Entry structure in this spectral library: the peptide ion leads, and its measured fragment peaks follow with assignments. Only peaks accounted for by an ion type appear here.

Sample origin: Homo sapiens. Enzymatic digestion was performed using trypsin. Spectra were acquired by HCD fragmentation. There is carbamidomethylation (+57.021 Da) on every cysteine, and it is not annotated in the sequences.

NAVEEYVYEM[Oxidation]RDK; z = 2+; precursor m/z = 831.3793
285.156[999] b3, 186.087[996] b2, 158.093[556] a2, 1377.610[531] y10, 956.445[460] y7, 857.376[407] y6, 1119.506[354] y8, 793.379[316] y6-64, 706.299[275] b6, 694.316[189] y5,
1249.545[171] y9 isotope, 1248.549[166] y9, 738.829[159] y11(2+), 822.863[157] precursor-17(2+), 1185.542[154] y9-64 isotope, 1055.504[145] y8-64, 543.241[144] b5, 257.159[123] a3, 268.129[120] b3-17, 1184.544[110] y9-64,
229.117[106] internal-VE, 358.160[99] internal-VEE
How sure: 99%

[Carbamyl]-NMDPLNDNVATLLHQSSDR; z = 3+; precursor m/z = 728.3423
890.453[999] y16(2+), 289.096[765] b2, 1127.580[541] y10, 404.122[422] b3, 1056.542[336] y9, 947.965[315] y17(2+), 785.383[299] y14(2+), 842.412[296] y7, 261.101[252] a2, 593.970[248] y16(3+),
272.069[245] b2-17, 592.268[204] y5, 175.119[202] y1, 881.942[197] y16-17(2+), 464.210[178] y4, 955.493[172] y8, 387.097[135] b3-17, 440.213[130] internal-DPLN, 1226.641[128] y11, 841.926[117] y15(2+),
653.326[109] internal-PLNDNV, 881.446[108] y16-18(2+), 776.873[104] y14-17(2+), 183.149[98] internal-PL-28, 670.847[94] y12(2+), 939.450[85] y17-17(2+), 211.143[78] internal-PL, 564.297[73] y10(2+), 326.170[72] internal-DPL, 325.186[70] internal-PLN,
554.257[68] internal-PLNDN, 365.166[64] y6(2+), 938.963[48] y17-18(2+), 110.071[45] imm(H)
How sure: 99%